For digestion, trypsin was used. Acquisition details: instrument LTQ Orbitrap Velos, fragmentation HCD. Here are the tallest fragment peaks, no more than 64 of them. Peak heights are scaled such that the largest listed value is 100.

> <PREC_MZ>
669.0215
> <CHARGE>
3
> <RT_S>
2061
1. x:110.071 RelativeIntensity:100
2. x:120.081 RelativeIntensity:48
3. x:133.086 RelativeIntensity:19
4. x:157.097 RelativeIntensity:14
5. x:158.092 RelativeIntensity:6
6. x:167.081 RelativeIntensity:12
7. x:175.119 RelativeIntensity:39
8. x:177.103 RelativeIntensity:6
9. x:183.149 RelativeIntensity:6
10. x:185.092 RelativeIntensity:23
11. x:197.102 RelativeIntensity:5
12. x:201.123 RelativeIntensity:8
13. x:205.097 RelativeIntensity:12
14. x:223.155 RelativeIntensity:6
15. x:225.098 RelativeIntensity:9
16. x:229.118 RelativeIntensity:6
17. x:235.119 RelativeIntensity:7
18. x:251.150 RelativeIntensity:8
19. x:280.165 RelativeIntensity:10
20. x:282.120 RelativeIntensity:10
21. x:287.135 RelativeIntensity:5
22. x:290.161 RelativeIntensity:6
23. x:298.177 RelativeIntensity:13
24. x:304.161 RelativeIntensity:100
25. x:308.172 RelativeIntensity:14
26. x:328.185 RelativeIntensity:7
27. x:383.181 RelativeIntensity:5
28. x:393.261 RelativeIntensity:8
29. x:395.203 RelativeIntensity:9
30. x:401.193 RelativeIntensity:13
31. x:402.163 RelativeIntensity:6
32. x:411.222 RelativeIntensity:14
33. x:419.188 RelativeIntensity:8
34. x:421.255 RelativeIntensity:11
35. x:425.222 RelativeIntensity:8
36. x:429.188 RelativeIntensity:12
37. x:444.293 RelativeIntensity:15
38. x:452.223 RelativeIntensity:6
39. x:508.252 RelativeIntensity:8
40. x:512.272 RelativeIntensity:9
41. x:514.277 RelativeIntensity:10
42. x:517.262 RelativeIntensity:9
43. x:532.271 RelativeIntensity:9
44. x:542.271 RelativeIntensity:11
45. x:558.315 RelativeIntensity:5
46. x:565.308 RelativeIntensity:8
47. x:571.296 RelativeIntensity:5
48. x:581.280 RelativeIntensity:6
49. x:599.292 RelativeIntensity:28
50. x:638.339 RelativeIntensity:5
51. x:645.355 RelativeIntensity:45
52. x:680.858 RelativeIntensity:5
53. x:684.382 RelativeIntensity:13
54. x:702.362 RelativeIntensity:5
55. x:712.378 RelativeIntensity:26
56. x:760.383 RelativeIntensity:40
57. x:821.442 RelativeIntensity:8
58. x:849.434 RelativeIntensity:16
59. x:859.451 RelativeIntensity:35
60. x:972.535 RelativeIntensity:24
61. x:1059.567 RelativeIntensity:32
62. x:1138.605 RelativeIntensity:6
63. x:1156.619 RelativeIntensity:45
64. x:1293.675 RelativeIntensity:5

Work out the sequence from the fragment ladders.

The precursor's neutral mass is 2004.043 Da, given m/z 669.0215 and charge 3+.

Reading the y ions from the C-terminus, with water plus a proton (19.018) as the start:
y1 175.119: +156.101 = R
y2 304.161: +129.042 = E
y3 419.188: +115.027 = D
y4 532.271: +113.083 = L/I
y5 645.355: +113.084 = L/I
y6 760.383: +115.028 = D
y7 859.451: +99.068 = V
y8 972.535: +113.084 = L/I
y9 1059.567: +87.032 = S
y10 1156.619: +97.052 = P
y11 1293.675: +137.056 = H
Step from the last y ion to MH+: 711.37 = unidentified residues

b series (read from the N-terminus; start 1.007, a proton):
b2 205.097: +204.090 = a gap, perhaps F + G
b4 429.188: +224.091 = a gap, perhaps H + S
b5 542.271: +113.083 = L/I
b6 599.292: +57.021 = G
b7 712.378: +113.086 = L/I
b8 849.434: +137.056 = H

Partial sequence: {204.090}{224.091}LGLHPSLVDLLDER. Each L may be isoleucine.

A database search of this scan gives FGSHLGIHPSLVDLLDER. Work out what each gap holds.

- FG: calculated 204.090, observed 204.090
- SH: calculated 224.091, observed 224.091
Its calculated mass is 2004.043 Da, and the precursor gives 2004.043.

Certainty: very high, 99%
Explained peaks: 175.119: y1, 304.161: y2, 419.188: y3, 532.271: y4, 645.355: y5, 760.383: y6, 859.451: y7, 972.535: y8, 1059.567: y9, 1156.619: y10, 1293.675: y11, 205.097: b2, 429.188: b4, 542.271: b5, 599.292: b6, 712.378: b7, 849.434: b8, 425.222: b8^2, 517.262: b10^2, 680.858: b13^2, 158.092: y1-NH3, 287.135: y2-NH3, 402.163: y3-NH3, 1138.605: y10-H2O, 638.339: y11-H2O^2, 581.280: b6-H2O, 177.103: a2, 401.193: a4, 514.277: a5, 571.296: a6, 684.382: a7, 821.442: a8, 157.097: int(PS-CO), 167.081: int(PS-H2O), 185.092: int(PS), 197.102: int(SH-CO), 201.123: int(SL), 223.155: int(HL-CO), 225.098: int(SH), 229.118: int(DL), 235.119: int(HP), 251.150: int(HL), 280.165: int(PSL-H2O), 282.120: int(GSH), 298.177: int(PSL), 308.172: int(HLG), 328.185: int(LVD), 395.203: int(GSHL), 421.255: int(HLGI), 512.272: int(PSLVD), 110.071: imm H, 120.081: imm F